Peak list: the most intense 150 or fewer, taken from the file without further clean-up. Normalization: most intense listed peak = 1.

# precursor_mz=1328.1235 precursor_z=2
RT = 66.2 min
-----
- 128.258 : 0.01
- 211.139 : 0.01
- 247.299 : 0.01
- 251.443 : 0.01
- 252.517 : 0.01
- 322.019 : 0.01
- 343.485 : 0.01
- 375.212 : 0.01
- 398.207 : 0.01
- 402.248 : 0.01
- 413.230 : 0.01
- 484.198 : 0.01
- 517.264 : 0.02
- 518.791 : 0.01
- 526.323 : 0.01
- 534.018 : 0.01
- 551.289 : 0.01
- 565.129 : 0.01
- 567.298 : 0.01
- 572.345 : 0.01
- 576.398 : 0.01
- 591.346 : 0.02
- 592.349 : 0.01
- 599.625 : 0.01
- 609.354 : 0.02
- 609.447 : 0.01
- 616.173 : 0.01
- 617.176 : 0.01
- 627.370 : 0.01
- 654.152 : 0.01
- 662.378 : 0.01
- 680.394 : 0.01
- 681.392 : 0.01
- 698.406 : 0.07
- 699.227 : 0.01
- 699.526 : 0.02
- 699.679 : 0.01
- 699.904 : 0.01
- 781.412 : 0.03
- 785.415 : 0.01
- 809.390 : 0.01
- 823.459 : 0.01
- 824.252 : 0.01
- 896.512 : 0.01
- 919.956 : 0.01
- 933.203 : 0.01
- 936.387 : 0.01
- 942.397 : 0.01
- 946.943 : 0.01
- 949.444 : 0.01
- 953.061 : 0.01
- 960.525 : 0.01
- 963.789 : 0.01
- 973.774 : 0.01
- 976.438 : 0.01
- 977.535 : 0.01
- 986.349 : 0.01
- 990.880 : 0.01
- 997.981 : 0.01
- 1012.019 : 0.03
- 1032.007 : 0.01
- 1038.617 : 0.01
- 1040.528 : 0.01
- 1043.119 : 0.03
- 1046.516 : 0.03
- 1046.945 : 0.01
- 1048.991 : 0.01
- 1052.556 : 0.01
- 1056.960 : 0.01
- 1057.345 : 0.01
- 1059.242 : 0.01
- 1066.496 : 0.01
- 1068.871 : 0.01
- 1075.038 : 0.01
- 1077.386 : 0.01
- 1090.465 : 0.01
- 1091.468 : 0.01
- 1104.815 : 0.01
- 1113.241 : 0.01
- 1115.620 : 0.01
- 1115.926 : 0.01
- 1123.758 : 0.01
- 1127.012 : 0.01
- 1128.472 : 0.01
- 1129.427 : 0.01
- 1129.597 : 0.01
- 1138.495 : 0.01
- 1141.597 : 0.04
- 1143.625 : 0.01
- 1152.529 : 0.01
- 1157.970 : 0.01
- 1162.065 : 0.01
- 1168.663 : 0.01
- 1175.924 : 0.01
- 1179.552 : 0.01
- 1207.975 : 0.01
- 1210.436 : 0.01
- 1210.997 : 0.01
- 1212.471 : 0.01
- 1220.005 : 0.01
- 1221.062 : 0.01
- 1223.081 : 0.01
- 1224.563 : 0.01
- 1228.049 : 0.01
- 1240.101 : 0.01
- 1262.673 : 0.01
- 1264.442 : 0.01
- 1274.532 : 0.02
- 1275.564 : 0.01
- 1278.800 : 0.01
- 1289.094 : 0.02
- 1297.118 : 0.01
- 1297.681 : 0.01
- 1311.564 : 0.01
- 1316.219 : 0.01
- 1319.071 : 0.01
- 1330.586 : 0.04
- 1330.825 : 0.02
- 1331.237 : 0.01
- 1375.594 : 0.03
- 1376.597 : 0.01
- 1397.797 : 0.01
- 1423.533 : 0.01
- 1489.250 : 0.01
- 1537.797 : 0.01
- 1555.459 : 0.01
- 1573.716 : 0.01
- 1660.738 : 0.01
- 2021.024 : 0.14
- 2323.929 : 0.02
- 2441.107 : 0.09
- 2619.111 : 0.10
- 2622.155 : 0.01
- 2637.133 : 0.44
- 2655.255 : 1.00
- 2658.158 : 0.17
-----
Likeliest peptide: TLPLTTAPEAGEVTPSDSGGQEDSPAK
P(correct): 60%
Neutral mass: 2654.232 Da
Fragment annotation:
* 517.264 = y5
* 526.323 = b5
* 609.354 = b6-18
* 627.370 = b6
* 680.394 = b7-18
* 681.392 = b7-18 M+1
* 698.406 = b7
* 977.535 = b10-18
* 1052.556 = b11
* 1056.960 = y22-17^2
* 1090.465 = y11
* 1091.468 = y11 M+1
* 1221.062 = y25^2
* 1262.673 = b13-18
* 1274.532 = y13
* 1375.594 = y14
* 1376.597 = y14 M+1
* 1660.738 = y17
* 2441.107 = y25
* 2655.255 = precursor

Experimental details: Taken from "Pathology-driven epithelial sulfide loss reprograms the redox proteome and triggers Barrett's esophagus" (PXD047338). The sample originates from Homo sapiens. The study examines protein persulfidation and total proteome changes in esophageal epithelium across healthy squamous, reflux-exposed (GERD) and metaplastic (Barrett's esophagus) tissue from patients. Experimental models altering hydrogen sulfide levels are also used. Sample conditions: material: esophageal biopsy. Cleaved with trypsin. Acquisition was done on timsTOF Pro 2.